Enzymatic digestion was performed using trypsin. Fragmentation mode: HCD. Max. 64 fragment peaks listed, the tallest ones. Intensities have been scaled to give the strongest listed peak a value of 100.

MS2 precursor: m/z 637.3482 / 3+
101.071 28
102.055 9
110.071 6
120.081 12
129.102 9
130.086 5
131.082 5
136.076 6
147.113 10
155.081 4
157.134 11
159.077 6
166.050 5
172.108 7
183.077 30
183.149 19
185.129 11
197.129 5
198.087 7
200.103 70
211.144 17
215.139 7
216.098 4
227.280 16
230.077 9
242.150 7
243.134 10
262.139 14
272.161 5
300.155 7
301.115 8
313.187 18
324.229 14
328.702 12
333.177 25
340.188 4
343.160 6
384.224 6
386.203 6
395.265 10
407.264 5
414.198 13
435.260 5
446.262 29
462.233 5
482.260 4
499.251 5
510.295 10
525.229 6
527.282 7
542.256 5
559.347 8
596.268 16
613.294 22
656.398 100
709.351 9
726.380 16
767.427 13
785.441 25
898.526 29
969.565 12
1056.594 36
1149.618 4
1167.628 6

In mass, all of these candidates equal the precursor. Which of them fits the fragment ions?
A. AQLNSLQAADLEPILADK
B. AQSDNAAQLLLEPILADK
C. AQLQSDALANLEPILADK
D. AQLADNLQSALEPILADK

Option D, AQLADNLQSALEPILADK. Number of matched b and y ions: 11 for A, 10 for B, 11 for C and 17 for D.

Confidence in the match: high, 99%
Labelled peaks:
147.113 → y1
262.139 → y2
333.177 → y3
446.262 → y4
559.347 → y5
656.398 → y6
328.702 → y6 2+
785.441 → y7
898.526 → y8
969.565 → y9
1056.594 → y10
200.103 → b2
313.187 → b3
384.224 → b4
499.251 → b5
613.294 → b6
726.380 → b7
129.102 → y1-H2O
130.086 → y1-NH3
767.427 → y7-H2O
1167.628 → y11-NH3
183.077 → b2-NH3
596.268 → b6-NH3
709.351 → b7-NH3
172.108 → a2
131.082 → internal-SA-CO
157.134 → internal-LA-CO
159.077 → internal-SA
183.149 → internal-PI-CO
185.129 → internal-LA
198.087 → internal-QS-H2O
211.144 → internal-PI
215.139 → internal-LE-CO
216.098 → internal-QS
230.077 → internal-DN
242.150 → internal-QL
243.134 → internal-LE
272.161 → internal-SAL
300.155 → internal-LAD
301.115 → internal-ADN
324.229 → internal-PIL
340.188 → internal-LEP
343.160 → internal-DNL
395.265 → internal-PILA
414.198 → internal-LADN
510.295 → internal-PILAD
101.071 → imm Q
102.055 → imm E